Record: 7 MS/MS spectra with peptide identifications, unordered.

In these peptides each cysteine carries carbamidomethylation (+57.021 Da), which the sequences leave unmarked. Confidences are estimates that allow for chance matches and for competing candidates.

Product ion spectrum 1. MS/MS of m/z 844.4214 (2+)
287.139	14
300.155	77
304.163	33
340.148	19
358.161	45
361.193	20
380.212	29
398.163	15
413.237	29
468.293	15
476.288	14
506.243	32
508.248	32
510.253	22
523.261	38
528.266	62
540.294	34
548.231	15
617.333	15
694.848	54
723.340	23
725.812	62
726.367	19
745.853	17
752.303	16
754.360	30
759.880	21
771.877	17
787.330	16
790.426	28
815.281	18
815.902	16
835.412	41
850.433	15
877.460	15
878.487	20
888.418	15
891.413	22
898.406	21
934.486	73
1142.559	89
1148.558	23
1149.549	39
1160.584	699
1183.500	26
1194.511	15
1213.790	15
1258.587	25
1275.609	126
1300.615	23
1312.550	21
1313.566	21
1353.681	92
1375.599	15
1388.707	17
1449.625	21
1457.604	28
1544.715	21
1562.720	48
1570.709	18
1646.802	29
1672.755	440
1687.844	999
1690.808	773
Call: GLELDPEGSLHHQQK - 99%
Modified residues: none; Theoretical neutral mass: 1686.8325 Da; Cleavages seen: 8 of 14; Observed mass: 1686.828 Da
Assigned peaks:
b3: 300.155
internal ELD-H2O: 340.148
internal ELD: 358.161
b4: 413.237
b5-H2O: 510.253
y4-NH3: 523.261
b5: 528.266
y4: 540.294
y12(2+): 694.848
a7: 726.367
b7: 754.360
y6: 790.426
y14(2+): 815.902
parent-H2O(2+): 835.412
y7: 877.460
b9: 898.406
y8: 934.486
y10-H2O: 1142.559
b11: 1148.558
y10: 1160.584
y11-NH3: 1258.587
y11: 1275.609
y12: 1388.707
parent: 1687.844

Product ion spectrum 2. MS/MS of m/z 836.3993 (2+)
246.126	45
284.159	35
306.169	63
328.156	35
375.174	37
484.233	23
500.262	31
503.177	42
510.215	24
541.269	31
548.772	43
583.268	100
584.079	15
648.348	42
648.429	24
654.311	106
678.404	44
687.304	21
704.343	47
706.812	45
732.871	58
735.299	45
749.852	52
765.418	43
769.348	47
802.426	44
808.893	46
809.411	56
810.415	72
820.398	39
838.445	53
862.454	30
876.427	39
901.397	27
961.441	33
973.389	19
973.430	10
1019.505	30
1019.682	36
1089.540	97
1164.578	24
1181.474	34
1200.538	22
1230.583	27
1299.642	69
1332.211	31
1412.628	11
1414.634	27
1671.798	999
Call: TCLHAAAAGGNVECIK - 90%
Modified residues: only the fixed ones; Theoretical neutral mass: 1670.7869 Da; Cleavages seen: 6 of 15; Observed mass: 1670.784 Da
Assigned peaks:
b3: 375.174
b5: 583.268
y5: 648.348
b6: 654.311
b14(2+): 706.812
y8: 876.427
y11: 1089.540
b14: 1412.628

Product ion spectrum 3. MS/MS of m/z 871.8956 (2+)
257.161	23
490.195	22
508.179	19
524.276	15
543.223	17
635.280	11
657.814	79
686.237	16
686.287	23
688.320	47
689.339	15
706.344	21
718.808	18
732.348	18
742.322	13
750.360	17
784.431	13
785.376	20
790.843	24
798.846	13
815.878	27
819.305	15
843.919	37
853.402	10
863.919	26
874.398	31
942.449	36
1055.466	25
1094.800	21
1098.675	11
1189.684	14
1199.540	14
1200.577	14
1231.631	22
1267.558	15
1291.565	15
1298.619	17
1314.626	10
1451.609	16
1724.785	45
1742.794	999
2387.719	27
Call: NQADNCPRVPNSDQK - 90%
Modified residues: only the fixed ones; Theoretical neutral mass: 1741.7802 Da; Cleavages seen: 4 of 14; Observed mass: 1741.777 Da
Assigned peaks:
y2-H2O: 257.161
b5: 543.223
y11(2+): 657.814
y6: 688.320
y13-NH3(2+): 742.322
b14(2+): 798.846
b9: 1055.466
y10: 1200.577
y11: 1314.626
b13-NH3: 1451.609
parent: 1742.794

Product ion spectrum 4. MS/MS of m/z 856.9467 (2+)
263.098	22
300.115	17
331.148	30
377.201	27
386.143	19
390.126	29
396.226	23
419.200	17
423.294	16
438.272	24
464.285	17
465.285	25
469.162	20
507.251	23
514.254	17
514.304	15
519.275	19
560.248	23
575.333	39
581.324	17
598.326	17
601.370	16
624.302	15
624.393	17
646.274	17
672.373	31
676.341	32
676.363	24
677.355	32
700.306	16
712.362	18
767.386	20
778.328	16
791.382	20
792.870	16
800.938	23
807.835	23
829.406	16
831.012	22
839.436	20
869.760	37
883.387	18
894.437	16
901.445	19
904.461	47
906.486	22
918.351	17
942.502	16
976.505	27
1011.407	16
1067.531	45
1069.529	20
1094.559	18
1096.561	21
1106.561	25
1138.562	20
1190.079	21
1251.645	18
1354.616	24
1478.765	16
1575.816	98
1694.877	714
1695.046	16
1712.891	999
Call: HPNILAYIDGLETEK - 90%
Modified residues: none; Theoretical neutral mass: 1711.8781 Da; Cleavages seen: 10 of 14; Observed mass: 1711.879 Da
Assigned peaks:
b3-H2O: 331.148
y3: 377.201
b9(2+): 519.275
b5: 575.333
y6: 676.341
y7: 791.382
y8: 904.461
y9: 1067.531
b10: 1094.559
y10: 1138.562
y11: 1251.645
y13: 1478.765
y14: 1575.816
parent: 1712.891

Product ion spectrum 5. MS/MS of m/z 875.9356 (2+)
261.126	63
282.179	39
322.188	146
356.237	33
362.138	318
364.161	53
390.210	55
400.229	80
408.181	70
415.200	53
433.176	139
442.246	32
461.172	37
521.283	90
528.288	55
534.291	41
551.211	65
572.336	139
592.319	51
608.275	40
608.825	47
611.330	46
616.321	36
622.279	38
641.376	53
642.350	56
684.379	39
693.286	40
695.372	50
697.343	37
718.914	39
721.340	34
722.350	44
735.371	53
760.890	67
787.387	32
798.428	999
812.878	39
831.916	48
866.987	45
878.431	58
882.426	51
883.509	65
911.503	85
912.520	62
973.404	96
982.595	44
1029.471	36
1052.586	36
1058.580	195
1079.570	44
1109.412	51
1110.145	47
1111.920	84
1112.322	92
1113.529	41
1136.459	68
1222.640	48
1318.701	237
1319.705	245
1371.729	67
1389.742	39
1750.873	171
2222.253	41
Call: TMEAPYFLPEHIFR - 99%
Modified residues: none; Theoretical neutral mass: 1749.8549 Da; Cleavages seen: 8 of 13; Observed mass: 1749.857 Da
Assigned peaks:
internal PY: 261.126
y2: 322.188
b3: 362.138
internal PEH: 364.161
b4: 433.176
y8-NH3(2+): 521.283
y4: 572.336
y9(2+): 611.330
b6: 693.286
y11(2+): 695.372
y6: 798.428
y7: 911.503
y8: 1058.580
y10: 1318.701
y10 13C: 1319.705
y11-H2O: 1371.729
y11: 1389.742
parent: 1750.873

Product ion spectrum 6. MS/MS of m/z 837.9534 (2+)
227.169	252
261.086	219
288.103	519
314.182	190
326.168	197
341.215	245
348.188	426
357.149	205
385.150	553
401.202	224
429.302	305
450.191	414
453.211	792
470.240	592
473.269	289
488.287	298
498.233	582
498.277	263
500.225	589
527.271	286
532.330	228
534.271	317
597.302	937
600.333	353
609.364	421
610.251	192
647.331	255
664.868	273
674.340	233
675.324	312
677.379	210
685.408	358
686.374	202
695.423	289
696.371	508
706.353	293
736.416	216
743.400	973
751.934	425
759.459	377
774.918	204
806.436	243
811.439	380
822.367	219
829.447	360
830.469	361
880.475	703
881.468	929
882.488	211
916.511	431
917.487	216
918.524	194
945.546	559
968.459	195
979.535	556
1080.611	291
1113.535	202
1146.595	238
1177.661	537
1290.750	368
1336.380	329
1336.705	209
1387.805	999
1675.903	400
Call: (ac)-MNPIVVVHGGGAGPISK - 99%
Modified residues: acetylation on the N-terminus; Theoretical neutral mass: 1673.8923 Da; Cleavages seen: 8 of 16; Observed mass: 1673.892 Da
Assigned peaks:
b2: 288.103
b3: 385.150
a4: 470.240
b4: 498.233
b5: 597.302
y15-H2O(2+): 685.408
y8: 686.374
b6: 696.371
y9: 743.400
parent-NH3(2+): 829.447
y10: 880.475
y11: 979.535
y13: 1177.661
y14: 1290.750
y15: 1387.805

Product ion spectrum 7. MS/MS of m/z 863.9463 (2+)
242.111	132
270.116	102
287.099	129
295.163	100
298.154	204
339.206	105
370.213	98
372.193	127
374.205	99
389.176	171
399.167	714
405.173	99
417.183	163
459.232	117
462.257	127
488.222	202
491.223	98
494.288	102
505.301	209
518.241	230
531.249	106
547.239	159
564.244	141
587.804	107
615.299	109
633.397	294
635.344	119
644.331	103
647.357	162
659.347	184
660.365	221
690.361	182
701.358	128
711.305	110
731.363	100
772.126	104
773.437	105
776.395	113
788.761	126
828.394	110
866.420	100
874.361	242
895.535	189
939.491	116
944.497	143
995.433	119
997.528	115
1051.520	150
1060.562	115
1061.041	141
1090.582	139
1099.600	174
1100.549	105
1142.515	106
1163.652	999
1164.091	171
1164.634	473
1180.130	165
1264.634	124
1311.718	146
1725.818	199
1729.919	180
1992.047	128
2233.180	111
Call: (pyro)-QFGTFPGNYVKPLYL - 99%
Modified residues: cyclisation to pyroglutamate on the N-terminus; Theoretical neutral mass: 1725.8766 Da; Cleavages seen: 7 of 14; Observed mass: 1725.878 Da
Assigned peaks:
y2: 295.163
internal PLY: 374.205
b4-H2O: 399.167
b4: 417.183
y4: 505.301
b5: 564.244
y5: 633.397
y11-NH3(2+): 647.357
y7: 895.535
b9: 995.433
y10: 1163.652

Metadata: Species sampled: Homo sapiens. The study examines how metabolic syndrome relates to restenosis after stenting in peripheral arterial disease, profiling the proteome and lysine 2-hydroxyisobutyrylation (Khib) in human femoral artery tissue. Whole-proteome and Khib-modified peptide analyses were performed on restenotic vessels from patients with and without metabolic syndrome. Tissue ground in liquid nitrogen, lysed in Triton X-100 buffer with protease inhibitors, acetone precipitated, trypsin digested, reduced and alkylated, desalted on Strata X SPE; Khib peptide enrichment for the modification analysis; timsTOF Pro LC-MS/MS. The protease used was trypsin. The data come from timsTOF Pro. Note that fragments of known charge are reported as if singly charged.